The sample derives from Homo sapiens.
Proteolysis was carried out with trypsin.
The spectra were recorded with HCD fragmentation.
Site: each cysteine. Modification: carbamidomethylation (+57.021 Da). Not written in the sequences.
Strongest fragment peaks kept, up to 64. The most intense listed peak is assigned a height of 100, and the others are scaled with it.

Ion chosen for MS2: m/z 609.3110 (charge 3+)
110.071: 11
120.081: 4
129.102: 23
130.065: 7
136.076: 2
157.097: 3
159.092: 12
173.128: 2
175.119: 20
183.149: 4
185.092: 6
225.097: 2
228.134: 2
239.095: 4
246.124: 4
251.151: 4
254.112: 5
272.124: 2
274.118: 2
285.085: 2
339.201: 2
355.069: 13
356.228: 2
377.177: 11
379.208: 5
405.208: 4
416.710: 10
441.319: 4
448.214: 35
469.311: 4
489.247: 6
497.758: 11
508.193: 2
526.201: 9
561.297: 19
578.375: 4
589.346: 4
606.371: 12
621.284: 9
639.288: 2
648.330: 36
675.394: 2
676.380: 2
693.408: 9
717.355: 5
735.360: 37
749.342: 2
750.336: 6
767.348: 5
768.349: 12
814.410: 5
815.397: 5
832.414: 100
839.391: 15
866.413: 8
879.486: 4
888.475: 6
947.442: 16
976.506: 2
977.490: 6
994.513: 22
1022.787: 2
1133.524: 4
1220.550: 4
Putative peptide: KVQIHSWDPSSLASDR [99%]
Theoretical neutral mass: 1824.9119 Da
Source protein: DDB1- and CUL4-associated factor 4-like protein 2 (DCAF4L2, Q8NA75)
Protein positions: 58-73
Measured neutral mass: 1824.911 Da
Explained peaks: 175.119 (y(1) +R), 377.177 (y(3) +SD), 448.214 (y(4) +A), 561.297 (y(5) +L), 648.330 (y(6) +S), 735.360 (y(7) +S), 832.414 (y(8) +P), 416.710 (y(8)++), 947.442 (y(9) +D), 1133.524 (y(10) +W), 1220.550 (y(11) +S), 356.228 (b(3) +KVQ), 469.311 (b(4) +I), 606.371 (b(5) +H), 693.408 (b(6) +S), 879.486 (b(7) +W), 994.513 (b(8) +D), 497.758 (b(8)++), 717.355 (y(7)-H2O), 814.410 (y(8)-H2O), 339.201 (b(3)-NH3), 589.346 (b(5)-NH3), 675.394 (b(6)-H2O), 676.380 (b(6)-NH3), 976.506 (b(8)-H2O), 977.490 (b(8)-NH3), 489.247 (b(8)-NH3++), 441.319 (a(4)), 578.375 (a(5)), 157.097 (int PS-CO), 185.092 (int PS), 225.097 (int HS), 228.134 (int VQ), 246.124 (int SW-CO), 251.151 (int IH), 254.112 (int PSS-H2O), 272.124 (int PSS), 274.118 (int SW), 379.208 (int QIH), 526.201 (int HSWD), 110.071 (immonium H), 159.092 (immonium W)